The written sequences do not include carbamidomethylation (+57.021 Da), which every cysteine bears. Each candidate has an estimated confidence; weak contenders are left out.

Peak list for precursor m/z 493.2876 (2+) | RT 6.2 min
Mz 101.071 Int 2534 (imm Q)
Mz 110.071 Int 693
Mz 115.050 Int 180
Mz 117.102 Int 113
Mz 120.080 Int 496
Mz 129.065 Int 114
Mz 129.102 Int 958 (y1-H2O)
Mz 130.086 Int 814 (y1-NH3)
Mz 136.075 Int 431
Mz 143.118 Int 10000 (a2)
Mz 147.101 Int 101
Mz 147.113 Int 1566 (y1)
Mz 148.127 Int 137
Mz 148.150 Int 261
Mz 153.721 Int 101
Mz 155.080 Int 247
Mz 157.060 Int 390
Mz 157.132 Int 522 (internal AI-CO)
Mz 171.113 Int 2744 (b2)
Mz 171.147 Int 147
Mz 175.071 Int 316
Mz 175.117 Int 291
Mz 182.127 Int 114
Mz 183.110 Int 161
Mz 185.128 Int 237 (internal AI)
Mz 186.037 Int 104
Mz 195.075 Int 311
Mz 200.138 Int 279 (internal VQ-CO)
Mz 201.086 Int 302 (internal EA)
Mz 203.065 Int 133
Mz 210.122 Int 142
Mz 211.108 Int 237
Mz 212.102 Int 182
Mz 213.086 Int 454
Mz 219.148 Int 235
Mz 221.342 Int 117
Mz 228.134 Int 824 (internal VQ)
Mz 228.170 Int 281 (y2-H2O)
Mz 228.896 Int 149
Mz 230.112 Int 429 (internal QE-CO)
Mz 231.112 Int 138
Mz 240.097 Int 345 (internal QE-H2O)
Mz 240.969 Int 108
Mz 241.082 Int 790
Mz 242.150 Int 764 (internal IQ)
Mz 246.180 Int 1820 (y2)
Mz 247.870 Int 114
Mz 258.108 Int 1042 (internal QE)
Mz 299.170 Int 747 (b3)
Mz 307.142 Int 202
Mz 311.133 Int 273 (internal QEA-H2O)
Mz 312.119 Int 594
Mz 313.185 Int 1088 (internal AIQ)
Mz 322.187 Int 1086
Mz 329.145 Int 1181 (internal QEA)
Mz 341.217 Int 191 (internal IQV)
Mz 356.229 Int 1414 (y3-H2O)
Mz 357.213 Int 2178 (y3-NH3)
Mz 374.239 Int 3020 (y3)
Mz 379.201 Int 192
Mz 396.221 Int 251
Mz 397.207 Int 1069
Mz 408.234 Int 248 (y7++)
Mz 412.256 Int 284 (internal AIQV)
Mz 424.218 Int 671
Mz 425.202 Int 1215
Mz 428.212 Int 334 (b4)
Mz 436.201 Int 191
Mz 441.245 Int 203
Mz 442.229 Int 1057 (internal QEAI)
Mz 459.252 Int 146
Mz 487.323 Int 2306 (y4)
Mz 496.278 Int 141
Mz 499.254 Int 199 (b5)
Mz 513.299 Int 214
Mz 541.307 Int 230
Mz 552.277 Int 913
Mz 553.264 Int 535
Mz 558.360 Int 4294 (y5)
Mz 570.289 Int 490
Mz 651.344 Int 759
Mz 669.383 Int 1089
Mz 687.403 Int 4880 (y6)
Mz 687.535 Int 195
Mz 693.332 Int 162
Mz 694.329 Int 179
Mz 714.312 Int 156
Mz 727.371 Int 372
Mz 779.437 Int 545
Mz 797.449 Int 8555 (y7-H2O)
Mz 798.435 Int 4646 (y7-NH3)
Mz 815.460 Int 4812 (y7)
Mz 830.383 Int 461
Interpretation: AVQEAIQVK (0.99)
Mods: none
Calculated mass: 984.5604 Da
Backbone bonds with an ion: 7 of 8
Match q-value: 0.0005
Residues whose order the peaks leave open: A1-V2

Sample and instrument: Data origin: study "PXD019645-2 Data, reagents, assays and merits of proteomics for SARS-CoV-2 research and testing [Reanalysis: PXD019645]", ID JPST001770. The protein sample was treated with trypsin for digestion. Instrument for these spectra: Orbitrap Fusion Lumos.